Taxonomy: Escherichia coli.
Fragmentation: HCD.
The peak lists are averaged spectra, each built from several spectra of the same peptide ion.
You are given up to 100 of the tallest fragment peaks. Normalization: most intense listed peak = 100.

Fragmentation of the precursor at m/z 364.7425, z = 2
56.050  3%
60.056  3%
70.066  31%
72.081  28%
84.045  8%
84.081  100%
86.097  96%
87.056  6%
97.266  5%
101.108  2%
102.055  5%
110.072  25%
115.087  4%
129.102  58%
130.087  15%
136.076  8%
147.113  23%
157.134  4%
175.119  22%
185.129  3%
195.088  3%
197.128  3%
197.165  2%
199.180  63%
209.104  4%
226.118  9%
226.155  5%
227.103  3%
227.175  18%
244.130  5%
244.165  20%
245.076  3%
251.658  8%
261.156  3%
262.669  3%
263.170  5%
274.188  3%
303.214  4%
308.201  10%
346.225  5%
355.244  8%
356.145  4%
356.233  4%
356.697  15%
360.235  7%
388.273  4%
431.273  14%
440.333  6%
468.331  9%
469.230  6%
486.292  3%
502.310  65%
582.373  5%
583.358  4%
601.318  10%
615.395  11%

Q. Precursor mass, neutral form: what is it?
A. Computed: 727.470 Da. Method: (m/z − 1.00728) × 2.

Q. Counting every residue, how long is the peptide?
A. Number of residues: 7.

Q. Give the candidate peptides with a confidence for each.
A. LLAAGKR (confidence 0.99)

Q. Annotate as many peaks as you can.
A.
* 84.081 = K-NH3 immonium
* 86.097 = L/I immonium
* 101.108 = K immonium
* 157.134 = internal LA-CO
* 175.119 = y1
* 185.129 = internal LA
* 199.180 = a2
* 227.175 = b2
* 251.658 = y5++
* 303.214 = y2
* 308.201 = y6++
* 356.233 = prec-NH3++
* 360.235 = y3
* 431.273 = y4
* 502.310 = y5
* 615.395 = y6